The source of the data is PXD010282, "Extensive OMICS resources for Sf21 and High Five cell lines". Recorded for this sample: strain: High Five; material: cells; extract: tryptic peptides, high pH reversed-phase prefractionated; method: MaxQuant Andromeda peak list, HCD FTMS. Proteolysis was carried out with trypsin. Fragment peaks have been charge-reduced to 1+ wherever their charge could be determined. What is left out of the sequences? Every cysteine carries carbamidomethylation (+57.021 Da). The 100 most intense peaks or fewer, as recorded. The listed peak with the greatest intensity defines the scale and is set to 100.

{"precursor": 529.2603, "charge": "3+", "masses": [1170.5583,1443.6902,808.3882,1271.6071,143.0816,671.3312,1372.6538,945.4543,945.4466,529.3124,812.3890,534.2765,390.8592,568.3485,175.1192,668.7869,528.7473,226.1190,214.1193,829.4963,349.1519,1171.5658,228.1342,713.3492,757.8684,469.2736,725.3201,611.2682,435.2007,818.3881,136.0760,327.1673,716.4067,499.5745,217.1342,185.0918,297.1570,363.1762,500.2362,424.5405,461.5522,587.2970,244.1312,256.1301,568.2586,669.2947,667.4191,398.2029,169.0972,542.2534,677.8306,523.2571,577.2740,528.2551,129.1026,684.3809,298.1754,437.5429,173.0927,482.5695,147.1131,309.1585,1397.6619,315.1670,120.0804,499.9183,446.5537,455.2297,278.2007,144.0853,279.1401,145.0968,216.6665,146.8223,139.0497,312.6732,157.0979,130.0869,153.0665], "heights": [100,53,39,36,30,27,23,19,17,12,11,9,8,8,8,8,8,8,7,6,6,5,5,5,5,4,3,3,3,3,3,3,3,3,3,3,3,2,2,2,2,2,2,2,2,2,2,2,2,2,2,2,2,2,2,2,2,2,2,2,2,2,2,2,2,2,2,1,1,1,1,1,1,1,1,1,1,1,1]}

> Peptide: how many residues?
The peptide is 14 residues long.

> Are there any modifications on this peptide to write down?
None.

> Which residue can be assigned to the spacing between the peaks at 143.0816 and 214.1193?
Spacing 71.0377 -> alanine (A), residue mass 71.0371.

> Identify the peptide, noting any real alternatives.
1. AAATTPQHHHVMER [99%]

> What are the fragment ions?
1170.56 is y(9), 1443.69 is y(12), 808.39 is y(6), 1271.61 is y(10), 143.08 is b(2), 671.33 is y(5), 1372.65 is y(11), 945.45 is y(7), 534.28 is y(4), 175.12 is y(1), 226.12 is int(PQ), 214.12 is b(3), 1171.57 is y(9) isotope, 713.35 is y(12)-H2O 2+, 757.87 is y(13) 2+, 435.20 is y(3), 327.17 is y(5)-H2O 2+, 297.16 is b(4)-H2O, 363.18 is int(PQH), 500.24 is int(PQHH), 244.13 is int(AAT), 398.20 is b(5)-H2O, 677.83 is y(11)-H2O 2+, 523.26 is parent-H2O 3+, 577.27 is y(9)-NH3 2+, 173.09 is int(AT), 315.17 is b(4), 144.09 is b(2) isotope, 145.10 is int(AT-CO)

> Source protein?
Moesin/ezrin/radixin homolog 1 (LOC113501302, A0A7E5WBV4, Trichoplusia ni), residues 475 to 488.

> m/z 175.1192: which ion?
The peak at m/z 175.1192 comes from y(1), that is, the last residue (R), charge 1+.

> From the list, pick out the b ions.
b2, b3 and b4.

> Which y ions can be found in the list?
y1, y3, y4, y5, y6, y7, y9, y10, y11, y12 and y13.